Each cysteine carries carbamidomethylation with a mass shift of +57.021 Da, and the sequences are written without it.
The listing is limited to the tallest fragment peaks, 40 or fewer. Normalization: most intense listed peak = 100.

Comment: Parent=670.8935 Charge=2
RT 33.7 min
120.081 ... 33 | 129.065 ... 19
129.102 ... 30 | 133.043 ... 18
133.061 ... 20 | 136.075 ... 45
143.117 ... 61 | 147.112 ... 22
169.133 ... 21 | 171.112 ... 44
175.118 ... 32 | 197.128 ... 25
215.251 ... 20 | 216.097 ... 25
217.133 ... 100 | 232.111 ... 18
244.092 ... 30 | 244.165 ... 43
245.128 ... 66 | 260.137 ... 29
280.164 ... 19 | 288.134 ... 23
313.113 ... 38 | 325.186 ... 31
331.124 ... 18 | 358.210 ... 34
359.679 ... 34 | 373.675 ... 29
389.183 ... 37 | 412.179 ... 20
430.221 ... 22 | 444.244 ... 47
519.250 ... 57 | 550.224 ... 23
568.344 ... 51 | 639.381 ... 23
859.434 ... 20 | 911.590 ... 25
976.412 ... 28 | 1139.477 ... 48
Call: DQSVLLLKPEAK (prob. 0.70); else something else (prob. 0.30)
Precursor neutral mass: 1339.772 Da
Peak identities:
147.112,y1
444.244,y4
911.590,y8
244.092,b2
331.124,b3
129.102,y1-H2O
313.113,b3-H2O
412.179,b4-H2O
216.097,a2

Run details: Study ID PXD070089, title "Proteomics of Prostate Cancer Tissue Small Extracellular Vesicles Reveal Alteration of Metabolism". Sample origin: Mus musculus. Sample conditions: material: prostate tissue small extracellular vesicles; extract: ultracentrifugation with iodixanol density cushion. The proteins underwent trypsin digestion. The fragmentation method was HCD, and the measurements were made on Q Exactive HF.